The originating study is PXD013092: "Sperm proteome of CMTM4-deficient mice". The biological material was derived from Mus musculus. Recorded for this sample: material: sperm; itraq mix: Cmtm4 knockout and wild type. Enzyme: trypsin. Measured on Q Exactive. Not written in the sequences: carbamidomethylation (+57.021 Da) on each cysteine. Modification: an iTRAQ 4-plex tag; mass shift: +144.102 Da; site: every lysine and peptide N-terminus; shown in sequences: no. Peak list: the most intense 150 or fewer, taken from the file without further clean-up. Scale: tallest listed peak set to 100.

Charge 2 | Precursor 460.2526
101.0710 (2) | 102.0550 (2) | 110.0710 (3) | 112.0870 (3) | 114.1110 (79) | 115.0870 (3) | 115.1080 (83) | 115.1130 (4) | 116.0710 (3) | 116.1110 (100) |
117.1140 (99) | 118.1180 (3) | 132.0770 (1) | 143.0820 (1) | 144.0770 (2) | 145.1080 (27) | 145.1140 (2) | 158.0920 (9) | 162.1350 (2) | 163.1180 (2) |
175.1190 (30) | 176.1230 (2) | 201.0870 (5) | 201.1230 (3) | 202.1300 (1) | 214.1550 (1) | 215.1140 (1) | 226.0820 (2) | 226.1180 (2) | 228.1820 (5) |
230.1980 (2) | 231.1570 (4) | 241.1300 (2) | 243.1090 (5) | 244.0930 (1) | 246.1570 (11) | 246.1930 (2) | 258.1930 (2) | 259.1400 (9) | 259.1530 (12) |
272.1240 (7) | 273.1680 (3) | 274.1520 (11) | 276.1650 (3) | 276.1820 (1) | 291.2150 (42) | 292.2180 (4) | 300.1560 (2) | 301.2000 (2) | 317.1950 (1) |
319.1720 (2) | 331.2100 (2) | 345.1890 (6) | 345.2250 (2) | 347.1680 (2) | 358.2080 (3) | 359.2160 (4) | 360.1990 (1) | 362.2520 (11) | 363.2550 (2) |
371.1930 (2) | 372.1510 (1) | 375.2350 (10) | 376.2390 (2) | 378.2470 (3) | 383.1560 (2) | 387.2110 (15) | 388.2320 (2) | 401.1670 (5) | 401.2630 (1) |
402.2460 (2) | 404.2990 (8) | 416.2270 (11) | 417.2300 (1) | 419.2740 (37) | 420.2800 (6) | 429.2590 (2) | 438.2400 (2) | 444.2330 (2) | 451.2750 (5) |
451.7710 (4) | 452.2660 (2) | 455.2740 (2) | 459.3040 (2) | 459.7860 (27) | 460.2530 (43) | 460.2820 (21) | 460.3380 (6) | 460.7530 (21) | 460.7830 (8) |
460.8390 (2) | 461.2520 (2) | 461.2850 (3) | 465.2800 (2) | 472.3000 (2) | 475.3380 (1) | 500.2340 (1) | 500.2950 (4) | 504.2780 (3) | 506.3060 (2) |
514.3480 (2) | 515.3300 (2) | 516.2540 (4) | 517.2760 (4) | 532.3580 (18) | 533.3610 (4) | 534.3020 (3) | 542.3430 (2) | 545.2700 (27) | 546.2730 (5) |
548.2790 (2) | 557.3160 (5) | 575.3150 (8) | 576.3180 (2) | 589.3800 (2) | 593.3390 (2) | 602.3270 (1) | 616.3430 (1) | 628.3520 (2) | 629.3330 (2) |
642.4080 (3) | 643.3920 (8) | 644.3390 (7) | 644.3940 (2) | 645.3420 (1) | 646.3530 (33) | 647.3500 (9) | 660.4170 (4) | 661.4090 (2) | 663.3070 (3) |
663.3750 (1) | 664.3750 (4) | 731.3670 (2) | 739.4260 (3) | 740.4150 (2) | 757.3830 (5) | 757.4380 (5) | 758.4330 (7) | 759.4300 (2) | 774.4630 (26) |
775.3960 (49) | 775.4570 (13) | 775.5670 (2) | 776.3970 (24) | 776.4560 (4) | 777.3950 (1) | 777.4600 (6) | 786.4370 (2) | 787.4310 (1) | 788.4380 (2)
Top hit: EAAEVTR (almost certain, 99%)
Modifications: only the fixed ones; Molecular formula: C35[13C]3H66N11[15N]O14; Calculated mass: 918.4892 Da; Precursor mass error: +1.5 ppm; From protein: Cytoplasmic dynein 1 heavy chain 1 (Dync1h1, Q9JHU4); Position in protein: 3774-3780; Protein's organism: Mus musculus; Observed mass: 918.491 Da; Stretches of unproven order: none
Peak annotations:
102.0550 E immonium
112.0870 R-NH3 immonium
114.1110 reporter
115.1080 reporter
115.1130 reporter
116.1110 reporter
117.1140 reporter
118.1180 reporter M+1
145.1080 cleaved tag
158.0920 y1-NH3+
175.1190 y1+
176.1230 y1+ M+1
246.1570 a1+
259.1400 y2-NH3+
272.1240 internal AAE
274.1520 b1+
276.1650 y2+
300.1560 internal AEV
317.1950 a2+
345.1890 b2+
358.2080 y3-NH3+
371.1930 internal AAEV
375.2350 y3+
376.2390 y3+ M+1
388.2320 a3+
416.2270 b3+
417.2300 b3+ M+1
460.2530 precursor++
460.7530 precursor++ M+1
461.2520 precursor++ M+2
504.2780 y4+
517.2760 a4+
545.2700 b4+
546.2730 b4+ M+1
575.3150 y5+
576.3180 y5+ M+1
616.3430 a5+
644.3390 b5+
645.3420 b5+ M+1
646.3530 y6+